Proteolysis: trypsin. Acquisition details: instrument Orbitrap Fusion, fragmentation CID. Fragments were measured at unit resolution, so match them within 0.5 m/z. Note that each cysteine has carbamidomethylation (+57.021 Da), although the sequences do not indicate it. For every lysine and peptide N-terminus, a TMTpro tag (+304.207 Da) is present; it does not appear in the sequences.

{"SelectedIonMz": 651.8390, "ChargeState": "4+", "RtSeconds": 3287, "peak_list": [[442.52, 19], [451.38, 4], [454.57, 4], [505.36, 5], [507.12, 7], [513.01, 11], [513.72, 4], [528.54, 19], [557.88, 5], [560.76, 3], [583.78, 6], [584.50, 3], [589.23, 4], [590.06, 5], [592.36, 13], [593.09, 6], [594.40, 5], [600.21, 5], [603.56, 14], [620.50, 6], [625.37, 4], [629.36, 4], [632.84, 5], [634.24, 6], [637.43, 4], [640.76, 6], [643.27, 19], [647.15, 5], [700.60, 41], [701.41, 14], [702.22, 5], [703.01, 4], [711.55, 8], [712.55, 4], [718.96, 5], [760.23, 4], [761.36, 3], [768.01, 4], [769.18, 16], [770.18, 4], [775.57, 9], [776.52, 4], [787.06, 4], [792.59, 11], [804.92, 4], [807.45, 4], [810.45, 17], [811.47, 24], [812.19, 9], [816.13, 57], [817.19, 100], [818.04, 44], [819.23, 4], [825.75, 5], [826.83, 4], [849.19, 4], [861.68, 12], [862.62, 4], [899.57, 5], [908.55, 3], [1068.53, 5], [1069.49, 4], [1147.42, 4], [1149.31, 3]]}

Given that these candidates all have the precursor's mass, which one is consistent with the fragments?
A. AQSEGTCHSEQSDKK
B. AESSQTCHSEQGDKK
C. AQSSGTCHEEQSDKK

Pick B, AESSQTCHSEQGDKK. Match counts for b and y ions: 7 for A, 20 for B and 9 for C.

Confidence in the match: very high, 99%
Labelled peaks: 442.52 y2(2+); 451.38 y1; 505.36 b2; 513.01 y8(3+); 528.54 y4(2+); 592.36 b3; 603.56 b8(2+); 700.60 y7(2+); 711.55 b10(2+); 769.18 y8(2+); 775.57 b11(2+); 807.45 b5; 861.68 b13(2+); 899.57 y10(2+); 908.55 b6; 1068.53 b7; 1069.49 b7 M+1